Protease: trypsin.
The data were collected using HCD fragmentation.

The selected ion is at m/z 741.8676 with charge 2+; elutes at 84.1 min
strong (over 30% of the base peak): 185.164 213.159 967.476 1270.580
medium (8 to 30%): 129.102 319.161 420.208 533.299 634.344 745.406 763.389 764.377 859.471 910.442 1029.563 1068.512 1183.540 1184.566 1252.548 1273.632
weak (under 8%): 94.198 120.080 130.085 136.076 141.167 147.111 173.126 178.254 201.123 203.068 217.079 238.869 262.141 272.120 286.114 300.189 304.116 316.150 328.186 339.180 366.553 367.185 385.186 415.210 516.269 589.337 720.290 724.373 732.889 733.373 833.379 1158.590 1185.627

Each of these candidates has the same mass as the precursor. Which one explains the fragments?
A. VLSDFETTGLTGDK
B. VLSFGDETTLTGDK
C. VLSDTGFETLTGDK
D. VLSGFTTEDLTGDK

(C)
Per candidate, the matched b and y ions number 10 for A, 10 for B, 15 for C and 9 for D.

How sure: near certain
Peak assignments: y1 147.111, y2 262.141, y3 319.161, y4 420.208, y5 533.299, y6 634.344, y7 763.389, y8 910.442, y9 967.476, y10 1068.512, y11 1183.540, y12 1270.580, b2 213.159, b3 300.189, b5 516.269, y1-H2O 129.102, y1-NH3 130.085, y12-H2O 1252.548, a2 185.164, LS-CO internal 173.126, LS internal 201.123, SD internal 203.068, SDT internal 304.116, LSD internal 316.150, imm(F) 120.080